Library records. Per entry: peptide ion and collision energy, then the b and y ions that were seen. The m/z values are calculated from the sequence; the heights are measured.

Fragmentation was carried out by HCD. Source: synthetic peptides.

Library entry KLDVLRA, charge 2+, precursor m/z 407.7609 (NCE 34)
242.186 (5%) "b_2+"
246.156 (3%) "y_2+"
357.213 (2%) "b_3+"
359.240 (7%) "y_3+"
456.282 (1%) "b_4+"
458.309 (47%) "y_4+"
573.336 (100%) "y_5+"
686.420 (97%) "y_6+"

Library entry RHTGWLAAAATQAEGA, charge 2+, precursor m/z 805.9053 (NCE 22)
276.119 (3%) "y_3+"
294.167 (3%) "b_2+"
347.156 (6%) "y_4+"
475.215 (6%) "y_5+"
482.759 (6%) "b_9++"
518.278 (6%) "b_10++"
568.802 (6%) "b_11++"
576.262 (10%) "y_6+"
632.831 (29%) "b_12++"
638.316 (6%) "b_5+"
647.299 (6%) "y_7+"
668.349 (61%) "b_13++"
718.337 (6%) "y_8+"
732.871 (100%) "b_14++"
751.400 (13%) "b_6+"
761.381 (39%) "b_15++"
789.374 (6%) "y_9+"
822.437 (13%) "b_7+"
860.411 (6%) "y_10+"
893.474 (16%) "b_8+"
964.511 (16%) "b_9+"
1035.548 (16%) "b_10+"
1136.596 (10%) "b_11+"
1264.655 (10%) "b_12+"
1335.692 (6%) "b_13+"

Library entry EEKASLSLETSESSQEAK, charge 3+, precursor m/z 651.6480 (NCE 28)
147.113 (21%) "y_1+"
218.150 (25%) "y_2+"
347.193 (7%) "y_3+"
429.732 (4%) "b_8++"
458.225 (7%) "b_4+"
475.251 (4%) "y_4+"
483.722 (18%) "y_9++"
494.253 (11%) "b_9++"
544.777 (7%) "b_10++"
562.283 (43%) "y_5+"
649.315 (96%) "y_6+"
658.341 (4%) "b_6+"
745.373 (25%) "b_7+"
778.358 (64%) "y_7+"
858.457 (21%) "b_8+"
865.390 (100%) "y_8+"
966.437 (89%) "y_9+"
987.499 (25%) "b_9+"
1095.480 (21%) "y_10+"

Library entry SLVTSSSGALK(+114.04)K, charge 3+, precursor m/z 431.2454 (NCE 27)
147.113 (11%) "y_1+"
201.123 (100%) "b_2+"
287.190 (4%) "y_4++"
300.192 (9%) "b_3+"
315.700 (2%) "y_5++"
359.216 (6%) "y_6++"
389.251 (23%) "y_2+"
401.239 (6%) "b_4+"
402.732 (7%) "y_7++"
446.248 (10%) "y_8++"
488.271 (4%) "b_5+"
496.772 (18%) "y_9++"
502.335 (26%) "y_3+"
546.306 (11%) "y_10++"
573.372 (19%) "y_4+"
630.393 (39%) "y_5+"
717.425 (37%) "y_6+"
804.457 (41%) "y_7+"
891.489 (58%) "y_8+"
992.537 (15%) "y_9+"

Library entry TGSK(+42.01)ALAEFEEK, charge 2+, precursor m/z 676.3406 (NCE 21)
147.113 (10%) "y_1+"
159.076 (6%) "b_2+"
246.108 (7%) "b_3+"
276.155 (20%) "y_2+"
405.198 (18%) "y_3+"
416.214 (29%) "b_4+"
487.251 (39%) "b_5+"
552.266 (32%) "y_4+"
553.790 (28%) "y_9++"
597.306 (66%) "y_10++"
600.335 (32%) "b_6+"
625.817 (10%) "y_11++"
671.372 (16%) "b_7+"
681.309 (43%) "y_5+"
752.346 (89%) "y_6+"
800.415 (14%) "b_8+"
865.430 (89%) "y_7+"
936.467 (100%) "y_8+"
947.483 (6%) "b_9+"
1076.526 (12%) "b_10+"
1106.573 (14%) "y_9+"
1193.605 (7%) "y_10+"
1205.568 (9%) "b_11+"

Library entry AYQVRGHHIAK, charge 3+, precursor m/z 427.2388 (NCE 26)
147.113 (10%) "y_1+"
218.150 (9%) "y_2+"
234.650 (7%) "y_4++"
235.108 (13%) "b_2+"
331.234 (5%) "y_3+"
363.166 (2%) "b_3+"
406.712 (5%) "b_7++"
409.741 (2%) "y_7++"
459.275 (21%) "y_8++"
468.293 (5%) "y_4+"
475.241 (10%) "b_8++"
523.304 (100%) "y_9++"
531.783 (14%) "b_9++"
567.302 (13%) "b_10++"
604.836 (45%) "y_10++"
812.416 (8%) "b_7+"

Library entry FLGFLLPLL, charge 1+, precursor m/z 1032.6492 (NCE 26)
245.186 (2%) "y_2+"
261.160 (7%) "b_2+"
318.181 (24%) "b_3+"
342.239 (51%) "y_3+"
455.323 (28%) "y_4+"
465.250 (28%) "b_4+"
568.407 (2%) "y_5+"
578.334 (100%) "b_5+"
691.418 (70%) "b_6+"
788.471 (10%) "b_7+"
901.555 (8%) "b_8+"

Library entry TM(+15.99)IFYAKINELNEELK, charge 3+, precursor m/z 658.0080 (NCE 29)
147.113 (26%) "y_1+"
249.090 (97%) "b_2+"
260.197 (33%) "y_2+"
362.174 (25%) "b_3+"
389.239 (8%) "y_3+"
509.243 (5%) "b_4+"
518.282 (4%) "y_4+"
614.308 (3%) "b_10++"
615.340 (20%) "y_10++"
632.325 (16%) "y_5+"
650.859 (25%) "y_11++"
672.306 (3%) "b_5+"
732.391 (46%) "y_12++"
745.409 (17%) "y_6+"
805.925 (91%) "y_13++"
862.467 (100%) "y_14++"
871.438 (2%) "b_7+"
874.452 (10%) "y_7+"
935.985 (6%) "y_15++"
984.522 (2%) "b_8+"
988.495 (35%) "y_8+"
1101.579 (26%) "y_9+"
1229.674 (10%) "y_10+"
1300.711 (8%) "y_11+"
1463.774 (4%) "y_12+"

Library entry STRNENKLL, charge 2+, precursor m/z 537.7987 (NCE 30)
132.102 (2%) "y_1+"
189.087 (2%) "b_2+"
245.186 (15%) "y_2+"
345.188 (2%) "b_3+"
373.281 (3%) "y_3+"
415.709 (16%) "b_7++"
459.231 (2%) "b_4+"
472.251 (100%) "b_8++"
487.324 (1%) "y_4+"
588.274 (9%) "b_5+"
702.317 (17%) "b_6+"
830.411 (28%) "b_7+"

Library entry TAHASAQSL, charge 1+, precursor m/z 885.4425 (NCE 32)
310.151 (100%) "b_3+"
381.188 (69%) "b_4+"
468.220 (40%) "b_5+"
539.257 (27%) "b_6+"
667.316 (38%) "b_7+"
713.358 (36%) "y_7+"
754.348 (18%) "b_8+"

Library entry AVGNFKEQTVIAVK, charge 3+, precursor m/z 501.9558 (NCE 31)
147.113 (58%) "y_1+"
171.113 (100%) "b_2+"
228.134 (16%) "b_3+"
246.181 (41%) "y_2+"
317.218 (82%) "y_3+"
373.695 (3%) "b_7++"
430.302 (81%) "y_4+"
508.311 (14%) "y_9++"
529.371 (41%) "y_5+"
581.845 (2%) "y_10++"
594.325 (4%) "b_11++"
617.341 (9%) "b_6+"
630.419 (62%) "y_6+"
638.867 (32%) "y_11++"
667.377 (70%) "y_12++"
716.912 (10%) "y_13++"
746.383 (7%) "b_7+"
758.477 (39%) "y_7+"
874.442 (3%) "b_8+"
887.520 (72%) "y_8+"
975.489 (5%) "b_9+"
1074.558 (2%) "b_10+"
1187.642 (4%) "b_11+"

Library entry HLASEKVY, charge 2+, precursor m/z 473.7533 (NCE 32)
182.081 (27%) "y_1+"
251.150 (100%) "b_2+"
281.150 (20%) "y_2+"
322.187 (18%) "b_3+"
333.682 (7%) "b_6++"
383.216 (47%) "b_7++"
409.219 (13%) "b_4+"
538.262 (59%) "b_5+"
625.319 (4%) "y_5+"
666.357 (50%) "b_6+"
696.356 (14%) "y_6+"
765.425 (4%) "b_7+"
809.440 (8%) "y_7+"

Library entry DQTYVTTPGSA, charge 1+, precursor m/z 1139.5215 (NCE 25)
244.093 (7%) "b_2+"
331.161 (100%) "y_4+"
345.140 (19%) "b_3+"
432.209 (48%) "y_5+"
508.204 (35%) "b_4+"
533.257 (13%) "y_6+"
607.272 (58%) "b_5+"
632.325 (11%) "y_7+"
708.320 (18%) "b_6+"
795.388 (3%) "y_8+"
809.368 (37%) "b_7+"
963.442 (3%) "b_9+"
1050.474 (4%) "b_10+"